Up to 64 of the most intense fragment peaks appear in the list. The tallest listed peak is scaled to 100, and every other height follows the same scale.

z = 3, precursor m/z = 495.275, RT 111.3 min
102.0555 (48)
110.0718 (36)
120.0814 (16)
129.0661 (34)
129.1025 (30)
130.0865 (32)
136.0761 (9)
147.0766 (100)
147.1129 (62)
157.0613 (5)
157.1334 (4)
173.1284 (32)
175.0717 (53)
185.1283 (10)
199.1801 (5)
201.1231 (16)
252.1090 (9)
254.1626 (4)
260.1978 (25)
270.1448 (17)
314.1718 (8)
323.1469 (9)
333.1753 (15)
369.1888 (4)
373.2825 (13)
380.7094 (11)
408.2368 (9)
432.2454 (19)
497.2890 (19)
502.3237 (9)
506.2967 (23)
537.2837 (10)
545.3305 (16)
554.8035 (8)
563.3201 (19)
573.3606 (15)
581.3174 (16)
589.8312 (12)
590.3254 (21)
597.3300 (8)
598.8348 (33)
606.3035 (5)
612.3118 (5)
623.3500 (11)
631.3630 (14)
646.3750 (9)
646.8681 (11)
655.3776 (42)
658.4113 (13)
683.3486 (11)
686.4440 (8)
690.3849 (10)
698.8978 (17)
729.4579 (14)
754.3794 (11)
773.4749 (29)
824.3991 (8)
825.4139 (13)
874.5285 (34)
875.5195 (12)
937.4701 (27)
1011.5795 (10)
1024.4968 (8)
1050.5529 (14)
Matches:
1. SSLANHTSIAELIK - very high, 99%
Share of listed intensity explained: 71%; Bond coverage: 13 of 13
Fragment ions: 102.0555 (imm E), 110.0718 (imm H), 129.1025 (y1-18), 130.0865 (y1-17), 147.0766 (a2), 147.1129 (y1), 157.0613 (b2-18), 157.1334 (internal LA-28), 173.1284 (internal SL-28), 175.0717 (b2), 185.1283 (internal LA), 201.1231 (internal SL), 252.1090 (internal NH), 260.1978 (y2), 270.1448 (b3-18), 314.1718 (internal IAE), 323.1469 (internal ANH), 373.2825 (y3), 497.2890 (y9-18^2+), 502.3237 (y4), 506.2967 (y9^2+), 554.8035 (y10-17^2+), 563.3201 (y10^2+), 573.3606 (y5), 589.8312 (y11-18^2+), 590.3254 (y11-17^2+), 598.8348 (y11^2+), 646.3750 (y12-18^2+), 646.8681 (y12-17^2+), 655.3776 (y12^2+), 686.4440 (y6), 690.3849 (y13-17^2+), 698.8978 (y13^2+), 773.4749 (y7), 874.5285 (y8), 1011.5795 (y9)

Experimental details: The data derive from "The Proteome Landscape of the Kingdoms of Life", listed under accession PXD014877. The sample: organism: Gallus gallus; fraction: high-pH fraction 7. Protein cleavage by trypsin. The instrument was Q Exactive, and the fragmentation method was HCD.